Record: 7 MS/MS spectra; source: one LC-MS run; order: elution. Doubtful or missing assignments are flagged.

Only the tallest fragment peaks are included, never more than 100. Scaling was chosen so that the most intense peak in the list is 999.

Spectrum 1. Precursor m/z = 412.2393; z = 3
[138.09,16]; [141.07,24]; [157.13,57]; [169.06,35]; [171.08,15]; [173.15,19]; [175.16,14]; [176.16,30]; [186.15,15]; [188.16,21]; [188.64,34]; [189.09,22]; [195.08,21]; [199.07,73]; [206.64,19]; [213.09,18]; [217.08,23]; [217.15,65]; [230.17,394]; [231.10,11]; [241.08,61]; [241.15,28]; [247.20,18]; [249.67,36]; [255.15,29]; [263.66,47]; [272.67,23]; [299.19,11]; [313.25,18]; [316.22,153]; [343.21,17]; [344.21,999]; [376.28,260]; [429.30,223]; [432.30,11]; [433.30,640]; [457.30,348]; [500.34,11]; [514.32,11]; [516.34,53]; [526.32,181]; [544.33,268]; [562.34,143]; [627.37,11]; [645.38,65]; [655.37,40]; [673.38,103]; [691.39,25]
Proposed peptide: (+229.16)-NLSEEGK(+229.16)
Probability: 85%
Other possibilities: (+229.16)-NISEEGK(+229.16) (10%)
These differ only by I and L, which have the same mass.
Neutral mass: 1233.696 Da
Interpreted peaks, taking the likeliest candidate: y1 +K(+229.16) (376.28), y1²⁺ (188.64), y2 +G (433.30), y2²⁺ (217.15), y3 +E (562.34), y4 +E (691.39), b1 +(+229.16)-N (344.21), b2 +L (457.30), b3 +S (544.33), b4 +E (673.38), y3-H2O²⁺ (272.67), b3-H2O (526.32), b4-H2O (655.37), a1 (316.22), a2 (429.30), a3 (516.34), a4 (645.38), int SE-CO (189.09), int SE-H2O (199.07), int SE (217.08), whole tag (230.17)

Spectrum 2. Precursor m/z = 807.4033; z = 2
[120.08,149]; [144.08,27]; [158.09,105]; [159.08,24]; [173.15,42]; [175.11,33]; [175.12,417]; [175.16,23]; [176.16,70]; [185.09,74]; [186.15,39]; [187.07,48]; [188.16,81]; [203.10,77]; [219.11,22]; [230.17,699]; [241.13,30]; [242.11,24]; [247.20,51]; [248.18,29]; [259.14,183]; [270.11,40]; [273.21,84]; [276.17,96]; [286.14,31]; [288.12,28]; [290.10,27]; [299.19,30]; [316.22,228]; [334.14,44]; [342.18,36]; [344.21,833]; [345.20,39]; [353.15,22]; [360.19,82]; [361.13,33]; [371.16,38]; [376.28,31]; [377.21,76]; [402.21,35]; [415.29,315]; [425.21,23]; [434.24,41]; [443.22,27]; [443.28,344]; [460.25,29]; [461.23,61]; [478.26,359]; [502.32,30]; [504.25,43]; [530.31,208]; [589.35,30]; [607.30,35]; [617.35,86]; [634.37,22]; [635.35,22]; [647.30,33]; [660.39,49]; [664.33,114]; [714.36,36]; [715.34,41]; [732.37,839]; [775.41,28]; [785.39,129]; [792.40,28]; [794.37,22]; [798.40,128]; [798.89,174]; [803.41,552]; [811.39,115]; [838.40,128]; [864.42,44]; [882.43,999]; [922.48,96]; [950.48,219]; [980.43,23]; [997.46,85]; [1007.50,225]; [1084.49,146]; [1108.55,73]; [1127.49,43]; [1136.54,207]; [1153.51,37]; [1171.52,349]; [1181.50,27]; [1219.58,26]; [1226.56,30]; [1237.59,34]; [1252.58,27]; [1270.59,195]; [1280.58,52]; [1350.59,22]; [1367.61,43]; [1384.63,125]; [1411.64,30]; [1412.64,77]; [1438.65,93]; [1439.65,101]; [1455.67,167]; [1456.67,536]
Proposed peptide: (+229.16)-NVSSDAFGETTTR
Probability: 99%
Other possibilities: -
Neutral mass: 1612.792 Da
Interpreted peaks: y1 +R (175.12), y2 +T (276.17), y3 +T (377.21), y4 +T (478.26), y5 +E (607.30), y6 +G (664.33), y7 +F (811.39), y8 +A (882.43), y9 +D (997.46), y10 +S (1084.49), y11 +S (1171.52), y12 +V (1270.59), b1 +(+229.16)-N (344.21), b2 +V (443.28), b3 +S (530.31), b4 +S (617.35), b5 +D (732.37), b6 +A (803.41), b7 +F (950.48), b8 +G (1007.50), b9 +E (1136.54), b10 +T (1237.59), y1-NH3 (158.09), y2-NH3 (259.14), y3-NH3 (360.19), y4-H2O (460.25), y4-NH3 (461.23), y6-NH3 (647.30), y7-NH3 (794.37), y8-H2O (864.42), y9-NH3 (980.43), y11-H2O (1153.51), y12-H2O (1252.58), b5-H2O (714.36), b5-NH3 (715.34), b10-H2O (1219.58), a1 (316.22), a2 (415.29), a3 (502.32), a4 (589.35), a6 (775.41), a7 (922.48), a9 (1108.55), p-H2O²⁺ (798.40), p-NH3²⁺ (798.89), int DA-CO (159.08), int TT-CO (175.11), int TT-H2O (185.09), int DA (187.07), int TT (203.10), int AF (219.11), int GET-H2O (270.11), int GET (288.12), int SSD (290.10), int DAF (334.14), int SSDA (361.13), imm. F (120.08), whole tag (230.17)

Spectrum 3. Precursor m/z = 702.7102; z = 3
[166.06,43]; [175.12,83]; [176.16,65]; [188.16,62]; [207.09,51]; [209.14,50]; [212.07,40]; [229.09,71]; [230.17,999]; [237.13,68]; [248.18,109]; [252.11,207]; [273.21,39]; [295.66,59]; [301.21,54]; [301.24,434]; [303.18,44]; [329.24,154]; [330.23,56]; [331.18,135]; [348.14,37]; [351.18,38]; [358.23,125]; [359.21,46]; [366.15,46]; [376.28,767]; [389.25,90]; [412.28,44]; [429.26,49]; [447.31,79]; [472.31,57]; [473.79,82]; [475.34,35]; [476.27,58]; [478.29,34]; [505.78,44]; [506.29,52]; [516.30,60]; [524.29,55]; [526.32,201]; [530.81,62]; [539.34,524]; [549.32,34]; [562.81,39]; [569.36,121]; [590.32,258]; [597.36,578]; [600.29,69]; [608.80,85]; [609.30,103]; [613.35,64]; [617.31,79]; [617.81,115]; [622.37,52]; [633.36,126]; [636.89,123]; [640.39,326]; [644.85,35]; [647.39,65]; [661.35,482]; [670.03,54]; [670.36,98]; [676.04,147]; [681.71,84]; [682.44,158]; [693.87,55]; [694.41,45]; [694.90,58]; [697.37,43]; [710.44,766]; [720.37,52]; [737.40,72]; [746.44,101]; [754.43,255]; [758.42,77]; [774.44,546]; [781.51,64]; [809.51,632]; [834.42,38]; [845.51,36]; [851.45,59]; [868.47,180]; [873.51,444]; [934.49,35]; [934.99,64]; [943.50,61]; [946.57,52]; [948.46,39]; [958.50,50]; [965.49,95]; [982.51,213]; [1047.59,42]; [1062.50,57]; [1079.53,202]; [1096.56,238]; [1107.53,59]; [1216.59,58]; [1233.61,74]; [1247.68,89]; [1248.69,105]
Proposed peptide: (+229.16)-VM(+15.99)NAIVHNNNNTYK(+229.16)
Probability: 99%
Other possibilities: -
Neutral mass: 2105.109 Da
Interpreted peaks: y1 +K(+229.16) (376.28), y2 +Y (539.34), y3 +T (640.39), y4 +N (754.43), y5 +N (868.47), y6 +N (982.51), y7 +N (1096.56), y8 +H (1233.61), y8²⁺ (617.31), b1 +(+229.16)-V (329.24), b2 +M(+15.99) (476.27), b3 +N (590.32), b4 +A (661.35), b5 +I (774.44), b6 +V (873.51), b7²⁺ +H (505.78), b8²⁺ +N (562.81), y3-H2O (622.37), y4-NH3 (737.40), y5-NH3 (851.45), y6-NH3 (965.49), y7-NH3 (1079.53), y8-NH3 (1216.59), y8-NH3²⁺ (608.80), b2-CH4SO (412.28), b3-CH4SO (526.32), b4-CH4SO (597.36), b5-CH4SO (710.44), b6-CH4SO (809.51), b7-CH4SO (946.57), a1 (301.24), a4 (633.36), a5 (746.44), a6 (845.51), int VH-CO (209.14), int NN (229.09), int VH (237.13), int HN (252.11), int VHN (351.18), int HNN (366.15), whole tag (230.17), b7²⁺ iso1 (506.29), y8-NH3²⁺ iso1 (609.30), y8²⁺ iso1 (617.81)

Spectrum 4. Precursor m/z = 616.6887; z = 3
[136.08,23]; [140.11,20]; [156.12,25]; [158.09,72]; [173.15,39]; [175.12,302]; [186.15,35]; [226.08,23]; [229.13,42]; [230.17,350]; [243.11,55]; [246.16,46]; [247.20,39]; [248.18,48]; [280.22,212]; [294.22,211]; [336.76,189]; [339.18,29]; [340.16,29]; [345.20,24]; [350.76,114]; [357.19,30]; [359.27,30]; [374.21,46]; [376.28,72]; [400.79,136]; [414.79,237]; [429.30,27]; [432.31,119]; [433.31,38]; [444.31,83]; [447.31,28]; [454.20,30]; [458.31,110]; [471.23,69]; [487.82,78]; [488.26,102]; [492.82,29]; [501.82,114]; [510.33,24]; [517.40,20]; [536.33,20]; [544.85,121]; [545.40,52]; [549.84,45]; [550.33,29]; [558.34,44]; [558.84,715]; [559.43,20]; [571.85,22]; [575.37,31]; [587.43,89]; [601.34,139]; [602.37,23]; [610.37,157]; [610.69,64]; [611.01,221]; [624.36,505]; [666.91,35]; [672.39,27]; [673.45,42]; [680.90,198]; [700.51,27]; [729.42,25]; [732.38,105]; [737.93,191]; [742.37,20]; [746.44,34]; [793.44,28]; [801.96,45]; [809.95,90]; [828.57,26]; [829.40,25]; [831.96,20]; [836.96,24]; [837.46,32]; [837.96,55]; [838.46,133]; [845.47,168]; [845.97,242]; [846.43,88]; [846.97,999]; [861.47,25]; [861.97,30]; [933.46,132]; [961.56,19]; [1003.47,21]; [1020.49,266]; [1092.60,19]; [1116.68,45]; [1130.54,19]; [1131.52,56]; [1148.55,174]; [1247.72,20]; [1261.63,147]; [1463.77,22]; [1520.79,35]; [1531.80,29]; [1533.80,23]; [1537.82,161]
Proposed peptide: (+229.16)-K(+229.16)IQSSNMLNQAR
Probability: 99%
Other possibilities: -
Neutral mass: 1847.044 Da
Interpreted peaks: y1 +R (175.12), y2 +A (246.16), y3 +Q (374.21), y4 +N (488.26), y5 +L (601.34), y6 +M (732.38), y7 +N (846.43), y8 +S (933.46), y9 +S (1020.49), y10 +Q (1148.55), y11 +I (1261.63), b1 +(+229.16)-K(+229.16) (587.43), b1²⁺ (294.22), b2 +I (700.51), b2²⁺ (350.76), b3 +Q (828.57), b3²⁺ (414.79), b4²⁺ +S (458.31), b5²⁺ +S (501.82), b6 +N (1116.68), b6²⁺ (558.84), b7 +M (1247.72), b7²⁺ (624.36), b8²⁺ +L (680.90), b9²⁺ +N (737.93), b10²⁺ +Q (801.96), y1-NH3 (158.09), y2-NH3 (229.13), y3-NH3 (357.19), y4-NH3 (471.23), y7-NH3 (829.40), y9-NH3 (1003.47), y10-H2O (1130.54), y10-NH3 (1131.52), b5-H2O²⁺ (492.82), b6-H2O²⁺ (549.84), b6-NH3²⁺ (550.33), b8-NH3²⁺ (672.39), b9-NH3²⁺ (729.42), b10-NH3²⁺ (793.44), a1 (559.43), p-H2O³⁺ (610.69), p-NH3³⁺ (611.01), int NQ (243.11), whole tag (230.17)

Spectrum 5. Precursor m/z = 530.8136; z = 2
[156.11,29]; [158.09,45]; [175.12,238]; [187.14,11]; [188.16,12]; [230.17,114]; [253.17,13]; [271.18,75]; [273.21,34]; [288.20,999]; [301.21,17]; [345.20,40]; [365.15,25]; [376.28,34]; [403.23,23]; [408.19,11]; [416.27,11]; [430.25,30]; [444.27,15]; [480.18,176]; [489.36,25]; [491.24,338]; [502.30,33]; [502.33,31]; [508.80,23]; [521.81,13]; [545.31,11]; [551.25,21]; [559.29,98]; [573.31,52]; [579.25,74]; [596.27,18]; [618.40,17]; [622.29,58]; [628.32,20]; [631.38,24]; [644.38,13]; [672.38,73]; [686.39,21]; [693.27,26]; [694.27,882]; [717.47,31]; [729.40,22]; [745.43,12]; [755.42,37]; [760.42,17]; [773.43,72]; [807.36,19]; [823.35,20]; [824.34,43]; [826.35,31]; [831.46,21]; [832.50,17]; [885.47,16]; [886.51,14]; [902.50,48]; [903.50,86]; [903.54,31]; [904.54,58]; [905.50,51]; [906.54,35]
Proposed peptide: (+229.16)-AEELTLR
Probability: 99%
Other possibilities: -
Neutral mass: 1059.613 Da
Interpreted peaks: y1 +R (175.12), y2 +L (288.20), y4 +LT (502.33), y5 +E (631.38), y6 +E (760.42), b1 +(+229.16)-A (301.21), b2 +E (430.25), b3 +E (559.29), b4 +L (672.38), b5 +T (773.43), b6 +L (886.51), y1-NH3 (158.09), y2-NH3 (271.18), b5-H2O (755.42), a1 (273.21), a4 (644.38), a5 (745.43), p-H2O²⁺ (521.81), whole tag (230.17)

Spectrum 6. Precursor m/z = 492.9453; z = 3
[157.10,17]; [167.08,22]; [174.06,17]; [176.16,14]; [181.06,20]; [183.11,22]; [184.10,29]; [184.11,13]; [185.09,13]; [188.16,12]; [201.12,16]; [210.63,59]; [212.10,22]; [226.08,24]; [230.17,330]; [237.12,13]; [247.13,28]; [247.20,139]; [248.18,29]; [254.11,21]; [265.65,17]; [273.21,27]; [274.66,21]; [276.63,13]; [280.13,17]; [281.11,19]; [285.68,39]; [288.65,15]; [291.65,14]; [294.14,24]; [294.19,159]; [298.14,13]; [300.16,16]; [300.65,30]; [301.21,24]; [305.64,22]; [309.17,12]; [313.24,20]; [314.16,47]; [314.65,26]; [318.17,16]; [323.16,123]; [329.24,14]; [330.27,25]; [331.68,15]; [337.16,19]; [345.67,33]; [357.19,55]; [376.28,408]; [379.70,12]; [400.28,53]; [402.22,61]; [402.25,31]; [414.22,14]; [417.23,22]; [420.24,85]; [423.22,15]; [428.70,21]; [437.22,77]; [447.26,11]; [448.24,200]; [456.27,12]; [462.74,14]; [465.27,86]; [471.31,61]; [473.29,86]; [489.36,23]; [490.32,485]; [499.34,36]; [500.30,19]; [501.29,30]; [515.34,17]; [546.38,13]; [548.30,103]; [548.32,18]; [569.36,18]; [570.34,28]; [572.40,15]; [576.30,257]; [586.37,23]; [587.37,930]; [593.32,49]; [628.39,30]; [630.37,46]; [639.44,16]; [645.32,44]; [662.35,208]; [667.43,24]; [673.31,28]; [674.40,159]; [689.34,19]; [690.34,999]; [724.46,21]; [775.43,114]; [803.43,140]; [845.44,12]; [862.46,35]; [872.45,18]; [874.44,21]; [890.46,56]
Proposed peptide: (+229.16)-ETLTESPGGK(+229.16)
Probability: 55%
Other possibilities: another sequence or form (45%)
Neutral mass: 1475.814 Da
Interpreted peaks: y1 +K(+229.16) (376.28), y3 +GG (490.32), y4 +P (587.37), y4²⁺ (294.19), y3-NH3 (473.29), y4-H2O (569.36), y4-NH3 (570.34), y4-NH3²⁺ (285.68), int PGG (212.10), whole tag (230.17)

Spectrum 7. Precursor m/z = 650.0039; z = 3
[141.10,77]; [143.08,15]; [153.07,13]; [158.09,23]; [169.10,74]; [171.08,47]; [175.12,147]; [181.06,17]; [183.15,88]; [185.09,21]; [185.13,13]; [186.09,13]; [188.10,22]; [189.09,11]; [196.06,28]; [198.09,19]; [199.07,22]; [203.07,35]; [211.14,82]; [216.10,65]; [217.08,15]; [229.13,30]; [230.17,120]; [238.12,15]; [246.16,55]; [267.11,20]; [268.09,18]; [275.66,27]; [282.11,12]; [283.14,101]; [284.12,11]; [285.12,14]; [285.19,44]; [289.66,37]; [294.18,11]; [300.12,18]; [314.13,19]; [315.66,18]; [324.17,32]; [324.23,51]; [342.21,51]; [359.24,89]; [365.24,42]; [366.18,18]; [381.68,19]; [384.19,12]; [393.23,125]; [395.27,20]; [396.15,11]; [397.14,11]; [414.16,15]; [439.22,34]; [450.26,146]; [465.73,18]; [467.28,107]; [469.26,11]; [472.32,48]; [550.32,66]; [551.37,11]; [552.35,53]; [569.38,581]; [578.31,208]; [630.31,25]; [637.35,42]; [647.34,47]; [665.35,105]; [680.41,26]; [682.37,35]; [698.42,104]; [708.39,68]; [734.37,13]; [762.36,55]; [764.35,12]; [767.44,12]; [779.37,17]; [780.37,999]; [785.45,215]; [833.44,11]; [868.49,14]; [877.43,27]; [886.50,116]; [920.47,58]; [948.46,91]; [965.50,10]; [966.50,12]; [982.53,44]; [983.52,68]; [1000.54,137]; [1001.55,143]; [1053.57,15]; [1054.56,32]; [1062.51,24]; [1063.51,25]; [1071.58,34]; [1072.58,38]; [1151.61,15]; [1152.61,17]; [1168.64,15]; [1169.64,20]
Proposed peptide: (+229.16)-YGQSDPANTSEPILAR
Probability: 99%
Other possibilities: -
Neutral mass: 1946.990 Da
Interpreted peaks: y1 +R (175.12), y2 +A (246.16), y3 +L (359.24), y4 +I (472.32), y5 +P (569.38), y5²⁺ (285.19), y6 +E (698.42), y7 +S (785.45), y8 +T (886.50), y9 +N (1000.54), y10 +A (1071.58), y11 +P (1168.64), b1 +(+229.16)-Y (393.23), b2 +G (450.26), b3 +Q (578.31), b4 +S (665.35), b5 +D (780.37), b6 +P (877.43), b7 +A (948.46), b8 +N (1062.51), y1-NH3 (158.09), y2-NH3 (229.13), y3-NH3 (342.21), y5-NH3 (552.35), y6-H2O (680.41), y7-H2O (767.44), y8-H2O (868.49), y9-H2O (982.53), y9-NH3 (983.52), y10-H2O (1053.57), y10-NH3 (1054.56), y11-NH3 (1151.61), b4-H2O (647.34), b5-H2O (762.36), a1 (365.24), a3 (550.32), a4 (637.35), a7 (920.47), int PA-CO (141.10), int PA (169.10), int TS-H2O (171.08), int PI-CO (183.15), int LA (185.13), int GQ (186.09), int QS-CO (188.10), int TS (189.09), int QS-H2O (198.09), int SE-H2O (199.07), int SD (203.07), int PI (211.14), int QS (216.10), int SE (217.08), int SDP-H2O (282.11), int PAN (283.14), int DPA (284.12), int SDP (300.12), int SEP (314.13), int PIL (324.23), int PANT (384.19), int PILA (395.27), whole tag (230.17), y9 iso1 (1001.55), b8 iso1 (1063.51), y10 iso1 (1072.58), y11-NH3 iso1 (1152.61), y11 iso1 (1169.64)

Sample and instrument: Species: Drosophila melanogaster. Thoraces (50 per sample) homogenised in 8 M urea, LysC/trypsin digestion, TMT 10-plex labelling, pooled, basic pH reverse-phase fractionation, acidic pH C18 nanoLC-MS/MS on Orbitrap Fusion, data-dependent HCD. The protease here was trypsin. The fragmentation method was HCD, and the measurements were made on Orbitrap Fusion.